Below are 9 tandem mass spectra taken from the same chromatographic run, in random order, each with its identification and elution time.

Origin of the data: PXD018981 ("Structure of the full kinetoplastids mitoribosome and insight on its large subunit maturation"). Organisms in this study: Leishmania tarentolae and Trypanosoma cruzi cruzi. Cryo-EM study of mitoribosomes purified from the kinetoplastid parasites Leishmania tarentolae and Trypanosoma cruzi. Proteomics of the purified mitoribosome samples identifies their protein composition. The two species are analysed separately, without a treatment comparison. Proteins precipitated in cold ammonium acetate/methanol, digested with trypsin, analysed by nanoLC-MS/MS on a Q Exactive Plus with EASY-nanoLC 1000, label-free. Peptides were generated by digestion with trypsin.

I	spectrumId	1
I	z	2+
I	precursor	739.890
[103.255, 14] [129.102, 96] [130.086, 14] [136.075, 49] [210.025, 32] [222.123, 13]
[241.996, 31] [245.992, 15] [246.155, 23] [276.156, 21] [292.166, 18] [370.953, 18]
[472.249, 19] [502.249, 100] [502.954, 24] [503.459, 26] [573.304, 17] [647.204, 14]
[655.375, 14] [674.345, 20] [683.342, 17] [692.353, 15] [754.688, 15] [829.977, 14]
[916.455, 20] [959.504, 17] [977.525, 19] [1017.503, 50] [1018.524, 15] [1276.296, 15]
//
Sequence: LGYKTEIATPEEK, 0.99
Explained peaks: 129.102: y_1-H2O, 130.086: y_1-NH3, 136.075: imm Y, 276.156: y_2, 292.166: int. YK, 502.249: y_4, 573.304: y_10++, 674.345: b_6-H2O, 683.342: y_12++, 692.353: b_6, 916.455: y_8, 959.504: b_9-H2O, 977.525: b_9, 1017.503: y_9
RT (min): 64.7

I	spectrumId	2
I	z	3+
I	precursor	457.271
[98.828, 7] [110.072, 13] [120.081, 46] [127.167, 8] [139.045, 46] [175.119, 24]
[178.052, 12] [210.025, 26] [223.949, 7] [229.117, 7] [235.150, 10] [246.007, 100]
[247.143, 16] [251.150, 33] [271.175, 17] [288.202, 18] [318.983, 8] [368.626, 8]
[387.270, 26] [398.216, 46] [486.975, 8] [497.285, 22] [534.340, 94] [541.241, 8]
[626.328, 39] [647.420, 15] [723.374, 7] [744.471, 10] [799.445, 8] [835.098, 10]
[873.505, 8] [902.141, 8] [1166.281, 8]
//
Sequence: IHFVEPLFVLR, 0.99
Explained peaks: 110.072: imm H, 120.081: imm F, 175.119: y_1, 229.117: int. VE, 247.143: int. FV, 251.150: b_2, 271.175: y_2-NH3, 288.202: y_2, 387.270: y_3, 398.216: b_3, 497.285: b_4, 534.340: y_4, 626.328: b_5, 647.420: y_5, 723.374: b_6, 744.471: y_6, 873.505: y_7
RT (min): 131.1

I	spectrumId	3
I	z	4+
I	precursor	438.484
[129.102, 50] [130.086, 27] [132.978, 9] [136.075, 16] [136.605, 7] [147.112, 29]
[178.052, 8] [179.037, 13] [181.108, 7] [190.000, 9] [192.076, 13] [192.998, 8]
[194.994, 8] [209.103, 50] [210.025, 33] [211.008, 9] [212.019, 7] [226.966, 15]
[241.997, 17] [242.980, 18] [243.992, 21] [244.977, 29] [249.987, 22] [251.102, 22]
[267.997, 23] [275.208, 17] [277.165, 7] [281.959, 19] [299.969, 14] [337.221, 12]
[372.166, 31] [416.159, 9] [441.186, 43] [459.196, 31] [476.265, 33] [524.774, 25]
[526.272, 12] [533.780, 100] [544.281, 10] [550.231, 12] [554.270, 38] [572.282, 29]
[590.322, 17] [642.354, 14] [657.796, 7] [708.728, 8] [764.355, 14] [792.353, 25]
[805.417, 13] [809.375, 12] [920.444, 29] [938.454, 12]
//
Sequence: AHYSLIDYDRIEKK, 0.99
Explained peaks: 129.102: y_1-H2O, 130.086: y_1-NH3, 136.075: imm Y, 147.112: y_1, 181.108: a_2, 209.103: b_2, 251.102: int. YS, 275.208: y_2, 337.221: y_5++, 372.166: b_3, 441.186: b_4-H2O, 459.196: b_4, 476.265: y_7++, 524.774: y_8-H2O++, 533.780: y_8++, 554.270: b_5-H2O, 572.282: b_5, 590.322: y_9++
RT (min): 79.2

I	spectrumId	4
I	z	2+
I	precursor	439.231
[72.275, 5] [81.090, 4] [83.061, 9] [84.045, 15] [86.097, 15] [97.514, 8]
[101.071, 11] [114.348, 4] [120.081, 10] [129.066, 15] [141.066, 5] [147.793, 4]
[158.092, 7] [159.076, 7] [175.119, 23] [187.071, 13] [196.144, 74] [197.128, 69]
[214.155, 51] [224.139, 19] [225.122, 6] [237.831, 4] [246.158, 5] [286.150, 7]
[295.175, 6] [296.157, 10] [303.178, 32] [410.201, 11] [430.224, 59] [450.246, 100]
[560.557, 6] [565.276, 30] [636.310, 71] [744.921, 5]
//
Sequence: QIADFGAR, 0.99
Explained peaks: 84.045: imm Q-NH3, 86.097: imm L/I, 101.071: a_1, 120.081: imm F, 129.066: int. GA, 158.092: y_1-NH3, 159.076: int. AD-CO, 175.119: y_1, 187.071: int. AD, 214.155: a_2, 224.139: b_2-H2O, 225.122: b_2-NH3, 246.158: y_2, 286.150: y_3-NH3, 295.175: b_3-H2O, 296.157: b_3-NH3, 303.178: y_3, 410.201: b_4-H2O, 430.224: precursor-H2O++, 450.246: y_4, 565.276: y_5, 636.310: y_6
RT (min): 60.1

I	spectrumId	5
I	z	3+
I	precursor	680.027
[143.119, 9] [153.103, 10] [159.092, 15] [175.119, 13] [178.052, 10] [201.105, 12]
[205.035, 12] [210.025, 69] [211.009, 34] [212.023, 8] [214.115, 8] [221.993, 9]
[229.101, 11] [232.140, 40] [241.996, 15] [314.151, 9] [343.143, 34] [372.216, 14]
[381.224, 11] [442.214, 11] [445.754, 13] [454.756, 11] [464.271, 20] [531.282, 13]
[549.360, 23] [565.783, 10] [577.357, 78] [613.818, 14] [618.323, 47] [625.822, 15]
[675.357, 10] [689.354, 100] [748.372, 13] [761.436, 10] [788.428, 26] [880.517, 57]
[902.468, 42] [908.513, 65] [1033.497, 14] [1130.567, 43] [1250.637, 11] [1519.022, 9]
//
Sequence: RGHLLPSFPMNVASAIDGR, 0.99
Explained peaks: 175.119: y_1, 201.105: int. PM-CO, 229.101: int. PM, 232.140: y_2, 343.143: int. PMN, 372.216: b_7-H2O++, 381.224: b_7++, 442.214: int. PMNV, 445.754: b_8-H2O++, 454.756: b_8++, 464.271: b_4, 531.282: y_5, 549.360: a_5, 565.783: y_11++, 577.357: b_5, 618.323: y_6, 625.822: b_11++, 675.357: b_12++, 689.354: y_7, 761.436: b_7, 788.428: y_8, 880.517: a_8, 902.468: y_9, 908.513: b_8, 1033.497: y_10, 1130.567: y_11, 1250.637: b_11
RT (min): 129.0

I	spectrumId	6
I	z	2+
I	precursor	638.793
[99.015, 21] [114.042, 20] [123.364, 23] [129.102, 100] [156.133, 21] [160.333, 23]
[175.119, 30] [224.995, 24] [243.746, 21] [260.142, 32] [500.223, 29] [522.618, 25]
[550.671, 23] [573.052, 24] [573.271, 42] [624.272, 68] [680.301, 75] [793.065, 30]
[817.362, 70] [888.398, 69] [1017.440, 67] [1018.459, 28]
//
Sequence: MKEAHSSAMER, 0.99
Explained peaks: 175.119: y_1, 260.142: b_2, 500.223: y_9-H2O++, 573.271: y_10++, 680.301: y_6, 817.362: y_7, 888.398: y_8, 1017.440: y_9
RT (min): 17.9

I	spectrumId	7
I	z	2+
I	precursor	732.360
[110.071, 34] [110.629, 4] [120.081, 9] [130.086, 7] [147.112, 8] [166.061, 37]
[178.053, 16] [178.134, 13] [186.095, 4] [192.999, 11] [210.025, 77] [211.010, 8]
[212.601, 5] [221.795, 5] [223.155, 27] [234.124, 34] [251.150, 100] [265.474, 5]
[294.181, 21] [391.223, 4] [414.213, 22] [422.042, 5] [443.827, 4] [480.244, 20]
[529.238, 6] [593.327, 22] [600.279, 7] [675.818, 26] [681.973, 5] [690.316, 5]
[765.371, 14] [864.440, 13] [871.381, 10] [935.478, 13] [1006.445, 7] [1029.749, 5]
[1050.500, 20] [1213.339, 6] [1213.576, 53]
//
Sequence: LHYDAVGDIGEFK, 0.99
Explained peaks: 110.071: imm H, 120.081: imm F, 130.086: y_1-NH3, 147.112: y_1, 223.155: a_2, 251.150: b_2, 294.181: y_2, 414.213: b_3, 480.244: y_4, 529.238: b_4, 593.327: y_5, 600.279: b_5, 675.818: y_12++, 765.371: y_7, 864.440: y_8, 871.381: b_8, 935.478: y_9, 1050.500: y_10, 1213.576: y_11
RT (min): 99.2

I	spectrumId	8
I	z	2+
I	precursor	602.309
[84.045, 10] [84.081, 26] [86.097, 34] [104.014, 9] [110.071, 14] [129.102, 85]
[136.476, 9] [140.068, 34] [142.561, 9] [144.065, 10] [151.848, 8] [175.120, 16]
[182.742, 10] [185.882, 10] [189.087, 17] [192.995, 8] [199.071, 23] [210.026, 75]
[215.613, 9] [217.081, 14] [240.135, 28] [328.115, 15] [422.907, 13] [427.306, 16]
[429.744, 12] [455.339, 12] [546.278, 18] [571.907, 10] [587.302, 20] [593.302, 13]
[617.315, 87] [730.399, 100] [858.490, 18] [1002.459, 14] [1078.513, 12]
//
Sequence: DTEKLAAWNR, 0.99
Explained peaks: 84.045: imm E-H2O, 84.081: imm K-NH3, 86.097: imm L/I, 175.120: y_1, 189.087: a_2, 199.071: b_2-H2O, 217.081: b_2, 328.115: b_3-H2O, 429.744: y_7++, 546.278: y_4, 587.302: b_5, 593.302: precursor-H2O++, 617.315: y_5, 730.399: y_6, 858.490: y_7
RT (min): 63.9

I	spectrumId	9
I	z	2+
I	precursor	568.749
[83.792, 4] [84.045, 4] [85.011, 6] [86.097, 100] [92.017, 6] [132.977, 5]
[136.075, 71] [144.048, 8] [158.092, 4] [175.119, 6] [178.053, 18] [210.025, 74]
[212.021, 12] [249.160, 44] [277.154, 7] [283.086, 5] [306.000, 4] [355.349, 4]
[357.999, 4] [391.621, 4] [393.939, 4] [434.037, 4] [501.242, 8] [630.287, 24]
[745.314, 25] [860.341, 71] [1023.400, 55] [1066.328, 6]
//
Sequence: IYDDEYYR, 0.99
Explained peaks: 84.045: imm E-H2O, 86.097: imm L/I, 136.075: imm Y, 158.092: y_1-NH3, 175.119: y_1, 249.160: a_2, 277.154: b_2, 501.242: y_3, 630.287: y_4, 745.314: y_5, 860.341: y_6, 1023.400: y_7
RT (min): 72.3